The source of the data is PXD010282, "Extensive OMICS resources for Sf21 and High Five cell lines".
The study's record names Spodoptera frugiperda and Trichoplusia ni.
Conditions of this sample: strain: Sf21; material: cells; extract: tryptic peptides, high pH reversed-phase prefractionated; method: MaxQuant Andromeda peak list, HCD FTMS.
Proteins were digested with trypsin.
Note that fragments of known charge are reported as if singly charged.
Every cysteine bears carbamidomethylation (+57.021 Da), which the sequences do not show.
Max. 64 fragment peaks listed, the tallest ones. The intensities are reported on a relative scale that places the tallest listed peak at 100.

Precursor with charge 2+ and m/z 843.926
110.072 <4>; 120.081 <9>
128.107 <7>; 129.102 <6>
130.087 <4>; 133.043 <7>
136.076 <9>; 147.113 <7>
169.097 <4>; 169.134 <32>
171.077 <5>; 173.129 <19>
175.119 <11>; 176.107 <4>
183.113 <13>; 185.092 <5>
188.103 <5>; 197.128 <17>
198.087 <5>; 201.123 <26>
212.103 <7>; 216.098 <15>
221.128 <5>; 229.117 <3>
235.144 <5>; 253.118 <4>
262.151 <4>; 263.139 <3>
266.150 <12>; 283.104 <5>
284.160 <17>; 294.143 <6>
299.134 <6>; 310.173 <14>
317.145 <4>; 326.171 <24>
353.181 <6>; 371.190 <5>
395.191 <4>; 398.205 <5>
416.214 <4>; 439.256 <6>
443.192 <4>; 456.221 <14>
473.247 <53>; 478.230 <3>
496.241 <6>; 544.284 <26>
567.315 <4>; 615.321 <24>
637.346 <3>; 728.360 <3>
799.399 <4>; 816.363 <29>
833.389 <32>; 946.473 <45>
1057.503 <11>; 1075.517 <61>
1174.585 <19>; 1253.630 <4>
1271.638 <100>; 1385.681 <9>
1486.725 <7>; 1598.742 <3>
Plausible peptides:
1. VTTNPVELW[Dioxidation]AAPNSR - 0.90
Molecular formula: C73H115N21O25 | Matched intensity: 81% | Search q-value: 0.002 | Neutral mass: 1685.837 Da | Order taken from the database: V1-T2, P12-N13
Fragment ions: {"1271.64": "y11", "1075.52": "y9", "473.25": "y4", "946.47": "y8", "169.13": "PV-CO internal", "833.39": "y7", "816.36": "y7-NH3", "201.12": "b2", "544.28": "y5", "326.17": "PVE internal", "615.32": "y6", "1174.59": "y10", "173.13": "a2", "197.13": "PV internal", "284.16": "b3-H2O", "216.10": "TN internal", "456.22": "y4-NH3", "183.11": "b2-H2O", "175.12": "y1", "1057.50": "y9-H2O", "1385.68": "y12", "212.10": "NP internal", "1486.73": "y13", "299.13": "PNS internal", "496.24": "b5-NH3", "439.26": "PVEL internal", "198.09": "TN-H2O internal", "188.10": "TN-CO internal", "398.21": "b4-H2O", "416.21": "b4", "1253.63": "y11-H2O", "317.15": "TTN internal", "262.15": "y2", "169.10": "AP internal", "728.36": "PVELW[Dioxidation]A internal", "229.12": "VE internal"}